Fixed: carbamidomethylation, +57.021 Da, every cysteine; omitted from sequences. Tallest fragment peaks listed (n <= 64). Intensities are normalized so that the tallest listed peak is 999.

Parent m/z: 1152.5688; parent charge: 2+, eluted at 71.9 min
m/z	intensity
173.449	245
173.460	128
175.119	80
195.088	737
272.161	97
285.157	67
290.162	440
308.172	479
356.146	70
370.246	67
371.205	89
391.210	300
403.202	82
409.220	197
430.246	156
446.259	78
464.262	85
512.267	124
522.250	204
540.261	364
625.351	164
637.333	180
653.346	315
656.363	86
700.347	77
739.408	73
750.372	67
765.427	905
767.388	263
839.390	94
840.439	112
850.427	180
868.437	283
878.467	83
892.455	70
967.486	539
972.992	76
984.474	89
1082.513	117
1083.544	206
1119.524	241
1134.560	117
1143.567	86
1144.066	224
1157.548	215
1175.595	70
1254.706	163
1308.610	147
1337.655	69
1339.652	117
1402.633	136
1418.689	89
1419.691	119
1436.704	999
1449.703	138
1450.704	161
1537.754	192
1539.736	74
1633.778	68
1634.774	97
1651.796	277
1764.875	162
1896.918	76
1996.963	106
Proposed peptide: HGITMLNTPGTVDSDYRGELK
Confidence in the match: confident
Modified residues: none
Chemical formula: C98H158N28O34S
Mass error: +0.6 ppm
Share of listed intensity explained: 70%
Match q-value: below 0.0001
From protein: Deoxyuridine 5'-triphosphate nucleotidohydrolase (dut, Q8RER7)
Matched peaks: 446.259 y_4, 765.427 y_6 +YR, 967.486 y_8 +SD, 1082.513 y_9 +D, 1339.652 y_12 +GTV, 1436.704 y_13 +P, 1537.754 y_14 +T, 1651.796 y_15 +N, 1764.875 y_16 +L, 1996.963 y_18 +TM, 195.088 b_2 +HG, 308.172 b_3 +I, 409.220 b_4 +T, 540.261 b_5 +M, 653.346 b_6 +L, 767.388 b_7 +N, 868.437 b_8 +T, 1337.655 b_13, 1418.689 y_13-H2O, 1419.691 y_13-NH3, 1633.778 y_15-H2O, 1634.774 y_15-NH3, 290.162 b_3-H2O, 391.210 b_4-H2O, 522.250 b_5-H2O, 850.427 b_8-H2O, 512.267 a_5, 625.351 a_6, 840.439 a_8, 1143.567 precursor-H2O^2, 1144.066 precursor-NH3^2, 272.161 internal GIT, 403.202 internal GITM

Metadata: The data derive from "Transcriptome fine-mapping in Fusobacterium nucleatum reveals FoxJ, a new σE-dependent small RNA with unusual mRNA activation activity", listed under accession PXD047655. This one is from Fusobacterium nucleatum subsp. nucleatum ATCC 23726. The sample: strain: ATCC 23726; material: cells; genome: NZ_CP028109.1. Enzyme: trypsin. The instrument was Orbitrap Fusion, and the fragmentation method was HCD.